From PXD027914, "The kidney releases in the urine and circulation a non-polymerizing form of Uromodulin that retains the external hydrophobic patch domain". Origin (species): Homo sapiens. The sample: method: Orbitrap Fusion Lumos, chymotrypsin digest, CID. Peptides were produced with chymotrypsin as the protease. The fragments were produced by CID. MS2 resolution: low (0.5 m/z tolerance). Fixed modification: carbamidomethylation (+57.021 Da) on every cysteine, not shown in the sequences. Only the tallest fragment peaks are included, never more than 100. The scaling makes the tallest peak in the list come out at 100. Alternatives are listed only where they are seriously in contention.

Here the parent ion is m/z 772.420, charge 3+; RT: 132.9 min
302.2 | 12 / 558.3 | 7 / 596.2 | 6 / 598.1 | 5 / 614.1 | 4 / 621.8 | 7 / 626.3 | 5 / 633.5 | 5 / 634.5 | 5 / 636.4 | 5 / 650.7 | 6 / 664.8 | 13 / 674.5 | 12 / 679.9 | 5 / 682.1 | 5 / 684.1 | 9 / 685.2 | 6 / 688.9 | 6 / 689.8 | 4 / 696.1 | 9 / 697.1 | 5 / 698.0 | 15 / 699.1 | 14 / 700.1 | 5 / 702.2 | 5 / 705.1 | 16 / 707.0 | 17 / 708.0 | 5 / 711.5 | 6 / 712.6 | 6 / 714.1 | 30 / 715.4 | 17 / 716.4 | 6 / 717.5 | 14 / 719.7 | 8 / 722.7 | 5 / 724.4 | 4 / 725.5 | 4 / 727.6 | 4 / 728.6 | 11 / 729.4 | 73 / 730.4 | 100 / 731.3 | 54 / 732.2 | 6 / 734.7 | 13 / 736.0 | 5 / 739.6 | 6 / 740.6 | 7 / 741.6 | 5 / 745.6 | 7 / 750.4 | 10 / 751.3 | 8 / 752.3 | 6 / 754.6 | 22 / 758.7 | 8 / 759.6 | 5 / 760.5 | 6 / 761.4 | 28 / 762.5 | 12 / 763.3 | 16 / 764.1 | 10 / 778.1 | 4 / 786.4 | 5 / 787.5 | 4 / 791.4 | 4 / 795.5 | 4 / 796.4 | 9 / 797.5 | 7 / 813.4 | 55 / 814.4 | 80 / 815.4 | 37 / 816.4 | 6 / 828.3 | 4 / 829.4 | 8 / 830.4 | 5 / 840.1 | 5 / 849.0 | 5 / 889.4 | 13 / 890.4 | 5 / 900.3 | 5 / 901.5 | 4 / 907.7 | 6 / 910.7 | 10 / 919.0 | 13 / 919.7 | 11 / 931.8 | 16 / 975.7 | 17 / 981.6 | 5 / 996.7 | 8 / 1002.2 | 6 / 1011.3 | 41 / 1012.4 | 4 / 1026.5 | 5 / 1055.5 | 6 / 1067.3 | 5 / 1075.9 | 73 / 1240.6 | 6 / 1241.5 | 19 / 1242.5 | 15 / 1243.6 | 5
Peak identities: 761.4 y7, 889.4 y8 +Q, 931.8 y17 2+, 791.4 b8, 664.8 b13 2+, 714.1 b14 2+ +V, 919.0 b18 2+, 975.7 b19 2+ +L, 1011.3 b20 2+ +A, 1075.9 b21 2+ +E, 636.4 b7-H2O, 705.1 b14-H2O 2+, 762.5 y7 isotope, 890.4 y8 isotope
Suggested sequence: SAPVVSIHPPQLTVQPGQLAEF [0.90]
Matched intensity: 22% | From protein: Basement membrane-specific heparan sulfate proteoglycan core protein (HSPG2, P98160) | Location: 1864-1885 | Measured neutral mass: 2314.238 Da